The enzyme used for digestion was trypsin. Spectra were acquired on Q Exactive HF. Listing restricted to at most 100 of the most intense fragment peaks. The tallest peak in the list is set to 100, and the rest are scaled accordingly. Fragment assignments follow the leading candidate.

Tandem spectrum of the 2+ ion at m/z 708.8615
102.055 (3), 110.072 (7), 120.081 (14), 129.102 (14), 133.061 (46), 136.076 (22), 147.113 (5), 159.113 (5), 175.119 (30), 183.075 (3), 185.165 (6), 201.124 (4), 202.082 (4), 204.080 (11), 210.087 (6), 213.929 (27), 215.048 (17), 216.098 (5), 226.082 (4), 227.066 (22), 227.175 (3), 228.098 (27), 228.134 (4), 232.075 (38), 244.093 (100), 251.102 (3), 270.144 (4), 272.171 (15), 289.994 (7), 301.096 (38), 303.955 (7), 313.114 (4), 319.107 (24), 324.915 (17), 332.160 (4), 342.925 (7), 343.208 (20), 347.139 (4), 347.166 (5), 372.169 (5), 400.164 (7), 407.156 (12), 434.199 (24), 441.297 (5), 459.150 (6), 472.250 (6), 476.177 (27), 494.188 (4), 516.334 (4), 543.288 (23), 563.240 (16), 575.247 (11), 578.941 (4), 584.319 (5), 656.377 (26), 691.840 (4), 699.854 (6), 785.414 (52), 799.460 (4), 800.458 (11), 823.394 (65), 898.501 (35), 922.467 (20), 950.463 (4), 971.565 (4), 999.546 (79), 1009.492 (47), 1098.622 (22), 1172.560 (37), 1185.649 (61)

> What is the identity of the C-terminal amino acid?
That is arginine (R).

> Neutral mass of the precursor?
Multiplying (m/z − 1.00728) by 2 gives a neutral mass of 1415.708 Da.

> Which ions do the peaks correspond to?
- 175.12: y1 +R
- 272.17: y2 +P
- 343.21: y3 +A
- 472.25: y4 +E
- 543.29: y5 +A
- 656.38: y6 +L
- 785.41: y7 +E
- 898.50: y8 +L
- 999.55: y9 +T
- 1098.62: y10 +V
- 1185.65: y11 +S
- 232.08: b2 +AC[Carbamidomethyl]
- 319.11: b3 +S
- 584.32: y11-H2O^2
- 301.10: b3-H2O
- 400.16: b4-H2O
- 204.08: a2
- 699.85: prec-H2O^2
- 201.12: internal-VT
- 347.14: internal-C[Carbamidomethyl]SV
- 102.06: Imm-E

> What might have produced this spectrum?
AC[Carbamidomethyl]SVTLELAEAPR (prob. 99%)
Likely also present: DQYSVIFESGDR, charge 2, m/z 708.33; its peaks: b2 244.09, y3 347.17, b3 407.16, y4 434.20, b4 494.19, y5 563.24, y7 823.39, y8 922.47, y9 1009.49, y10 1172.56